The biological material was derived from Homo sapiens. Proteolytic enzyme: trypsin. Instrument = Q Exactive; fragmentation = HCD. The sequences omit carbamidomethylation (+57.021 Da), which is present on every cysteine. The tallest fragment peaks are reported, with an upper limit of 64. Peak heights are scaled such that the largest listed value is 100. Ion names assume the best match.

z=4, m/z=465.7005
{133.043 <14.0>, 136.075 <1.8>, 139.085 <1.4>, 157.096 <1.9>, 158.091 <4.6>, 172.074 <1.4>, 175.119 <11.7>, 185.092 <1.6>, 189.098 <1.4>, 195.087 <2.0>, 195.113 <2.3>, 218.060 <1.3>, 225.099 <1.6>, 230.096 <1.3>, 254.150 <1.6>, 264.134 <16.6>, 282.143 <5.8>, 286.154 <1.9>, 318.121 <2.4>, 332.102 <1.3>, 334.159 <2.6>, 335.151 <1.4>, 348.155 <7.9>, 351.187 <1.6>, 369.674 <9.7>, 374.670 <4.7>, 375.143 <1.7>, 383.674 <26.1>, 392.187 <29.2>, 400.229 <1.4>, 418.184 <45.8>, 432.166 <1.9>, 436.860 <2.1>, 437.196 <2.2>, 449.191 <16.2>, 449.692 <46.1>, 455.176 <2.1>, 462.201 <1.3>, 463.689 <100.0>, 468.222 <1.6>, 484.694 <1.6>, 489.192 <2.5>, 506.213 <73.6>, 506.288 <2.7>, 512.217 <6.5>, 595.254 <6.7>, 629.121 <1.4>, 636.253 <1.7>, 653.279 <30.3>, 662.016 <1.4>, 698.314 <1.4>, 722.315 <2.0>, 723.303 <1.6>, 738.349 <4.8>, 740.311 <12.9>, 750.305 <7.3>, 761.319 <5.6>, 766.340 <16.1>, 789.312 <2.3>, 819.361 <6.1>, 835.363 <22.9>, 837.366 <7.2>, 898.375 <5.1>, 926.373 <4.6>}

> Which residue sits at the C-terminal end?
R = arginine.

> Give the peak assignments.
  175.119 y1 +R
  335.151 y2 +C
  449.191 y4 +GG
  225.099 y4^2
  506.213 y5 +G
  653.279 y6 +F
  740.311 y7 +S
  837.366 y8 +P
  195.087 b2 +HG
  351.187 b3 +R
  348.155 b6^2 +PCS
  766.340 b7 +A
  383.674 b7^2
  926.373 b8 +C
  463.689 b8^2
  512.217 b9^2 +P
  158.091 y1-NH3
  318.121 y2-NH3
  375.143 y3-NH3
  432.166 y4-NH3
  489.192 y5-NH3
  636.253 y6-NH3
  819.361 y8-H2O
  334.159 b3-NH3
  374.670 b7-H2O^2
  455.176 b8-NH3^2
  595.254 b11-H2O^2
  738.349 a7
  898.375 a8
  157.096 internal PS-CO
  185.092 internal PS
  195.113 internal PP
  218.060 internal GC
  264.134 internal PPS-H2O
  282.143 internal PPS
  332.102 internal GGGC
  133.043 immonium C(cam)

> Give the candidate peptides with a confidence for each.
1. HGRPCSACPPSFGGGCR, 99%

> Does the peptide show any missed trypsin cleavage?
The peptide contains none.

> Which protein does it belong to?
Cysteine-rich secretory protein LCCL domain-containing 1 (CRISPLD1, Q9H336), residues 220 to 236.